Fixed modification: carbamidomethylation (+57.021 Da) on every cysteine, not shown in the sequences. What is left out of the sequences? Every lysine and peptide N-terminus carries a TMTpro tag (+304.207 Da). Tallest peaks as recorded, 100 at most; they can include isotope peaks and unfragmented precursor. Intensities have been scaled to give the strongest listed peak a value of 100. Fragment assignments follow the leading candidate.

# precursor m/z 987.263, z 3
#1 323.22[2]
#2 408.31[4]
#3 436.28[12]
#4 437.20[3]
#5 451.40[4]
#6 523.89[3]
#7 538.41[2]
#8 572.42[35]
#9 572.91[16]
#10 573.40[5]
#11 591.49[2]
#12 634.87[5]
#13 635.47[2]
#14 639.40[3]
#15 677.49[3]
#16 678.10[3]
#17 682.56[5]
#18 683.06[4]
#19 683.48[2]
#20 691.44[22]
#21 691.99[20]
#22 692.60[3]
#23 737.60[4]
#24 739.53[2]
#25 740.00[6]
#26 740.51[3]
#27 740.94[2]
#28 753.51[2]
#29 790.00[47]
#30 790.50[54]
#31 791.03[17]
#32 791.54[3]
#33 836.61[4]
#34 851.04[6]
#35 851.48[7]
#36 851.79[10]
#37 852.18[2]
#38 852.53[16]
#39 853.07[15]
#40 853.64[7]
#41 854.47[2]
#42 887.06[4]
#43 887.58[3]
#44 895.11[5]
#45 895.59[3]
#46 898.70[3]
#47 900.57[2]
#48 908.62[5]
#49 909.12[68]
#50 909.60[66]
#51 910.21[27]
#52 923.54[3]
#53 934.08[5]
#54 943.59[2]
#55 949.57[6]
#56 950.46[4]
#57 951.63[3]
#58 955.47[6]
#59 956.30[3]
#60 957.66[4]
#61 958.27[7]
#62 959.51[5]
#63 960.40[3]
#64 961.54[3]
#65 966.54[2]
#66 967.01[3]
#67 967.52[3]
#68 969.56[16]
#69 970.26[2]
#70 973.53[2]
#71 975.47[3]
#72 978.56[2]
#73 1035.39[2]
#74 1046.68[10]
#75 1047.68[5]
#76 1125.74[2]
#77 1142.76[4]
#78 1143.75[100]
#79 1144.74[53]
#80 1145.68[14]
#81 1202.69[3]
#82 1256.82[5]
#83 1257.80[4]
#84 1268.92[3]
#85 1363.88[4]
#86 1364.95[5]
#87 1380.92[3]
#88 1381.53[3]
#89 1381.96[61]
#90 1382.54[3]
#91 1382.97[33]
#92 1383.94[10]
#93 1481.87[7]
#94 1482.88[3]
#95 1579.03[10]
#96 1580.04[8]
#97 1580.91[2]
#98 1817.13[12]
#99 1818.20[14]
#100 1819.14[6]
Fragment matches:
- y1, 451.40
- y2, 538.41
- y3, 639.40
- y4, 753.51
- y5, 852.53
- y6, 949.57
- y7, 1046.68
- y7^2, 523.89
- y8, 1143.75
- y8^2, 572.42
- y9, 1256.82
- y11, 1481.87
- y12, 1579.03
- y12^2, 790.00
- b2, 836.61
- b5^2, 591.49
- b6, 1268.92
- b7, 1381.96
- b7^2, 691.44
- b8^2, 740.00
- b11, 1817.13
- b11^2, 909.12
- b12^2, 957.66
- y8-H2O, 1125.74
- b7-H2O, 1363.88
- b7-NH3, 1364.95
- y6 iso1, 950.46
- y7 iso1, 1047.68
- y8 iso1, 1144.74
- y9 iso1, 1257.80
- y11 iso1, 1482.88
- y12 iso1, 1580.04
- b11 iso1, 1818.20
Candidate: VKPTFSLPPQLPPPVNTSK
How sure: firm, 99%
Modifications: only the fixed ones
Formula: C120[13C]21H230N26[15N]6O35
Calculated mass: 2958.7728 Da
Bond coverage: 14 of 18
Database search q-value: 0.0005
Protein's organism: Homo sapiens
Stretches of unproven order: V1-K2, P3-F5, P9-Q10

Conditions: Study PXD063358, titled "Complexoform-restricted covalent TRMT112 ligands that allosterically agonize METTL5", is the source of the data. organism=Homo sapiens. Digestion was done with trypsin. Fragmented by CID. Low-resolution MS/MS; allow 0.5 m/z on fragment masses.